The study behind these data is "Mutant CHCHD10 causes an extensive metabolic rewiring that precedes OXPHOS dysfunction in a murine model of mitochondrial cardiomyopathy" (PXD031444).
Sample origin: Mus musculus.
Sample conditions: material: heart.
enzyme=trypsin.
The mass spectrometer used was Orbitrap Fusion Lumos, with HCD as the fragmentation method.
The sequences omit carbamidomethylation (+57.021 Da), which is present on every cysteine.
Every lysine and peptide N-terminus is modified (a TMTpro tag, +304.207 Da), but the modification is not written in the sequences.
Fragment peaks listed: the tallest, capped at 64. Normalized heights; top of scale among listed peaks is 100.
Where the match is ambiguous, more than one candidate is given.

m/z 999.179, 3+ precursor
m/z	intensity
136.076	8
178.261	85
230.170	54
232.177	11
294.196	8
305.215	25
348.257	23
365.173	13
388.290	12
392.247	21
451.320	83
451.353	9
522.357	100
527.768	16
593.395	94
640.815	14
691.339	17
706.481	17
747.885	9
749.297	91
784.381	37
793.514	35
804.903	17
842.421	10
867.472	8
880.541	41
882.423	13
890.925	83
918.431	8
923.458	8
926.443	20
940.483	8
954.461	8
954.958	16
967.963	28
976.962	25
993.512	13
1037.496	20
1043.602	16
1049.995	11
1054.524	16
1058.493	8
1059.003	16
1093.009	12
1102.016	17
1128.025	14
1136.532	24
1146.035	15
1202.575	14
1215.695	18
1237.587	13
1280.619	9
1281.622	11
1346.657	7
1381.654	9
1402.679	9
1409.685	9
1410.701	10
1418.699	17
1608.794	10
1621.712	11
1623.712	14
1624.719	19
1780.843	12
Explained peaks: y(1) (451.320); y(2) (522.357); y(3) (593.395); y(4) (706.481); y(5) (793.514); y(6) (880.541); y(7) (1043.602); y(9) (1215.695); b(1) (392.247); b(4) (784.381); b(5) (940.483); b(6) (1054.524); b(6)++ (527.768); b(8) (1280.619); b(8)++ (640.815); b(9)++ (691.339); b(10)++ (747.885); b(11) (1608.794); b(11)++ (804.903); b(13) (1780.843); b(13)++ (890.925); b(14)++ (926.443); b(15)++ (976.962); b(16)++ (1058.493); b(17)++ (1102.016); b(20)++ (1237.587); b(5)-NH3 (923.458); b(6)-NH3 (1037.496); b(15)-H2O++ (967.963); b(16)-NH3++ (1049.995); b(17)-H2O++ (1093.009); b(18)-H2O++ (1136.532); prec-NH3+++ (993.512); Imm-Y (136.076); whole tag (305.215); b(16)++ isotope (1059.003); b(8) isotope (1281.622)
Match: SYNDRNPETLNGDATYSSLAAK
Confidence in the match: near certain
Modified residues: only the fixed ones
Theoretical neutral mass: 2994.5180 Da
Share of listed intensity explained: 64%
Bond coverage: 17 of 21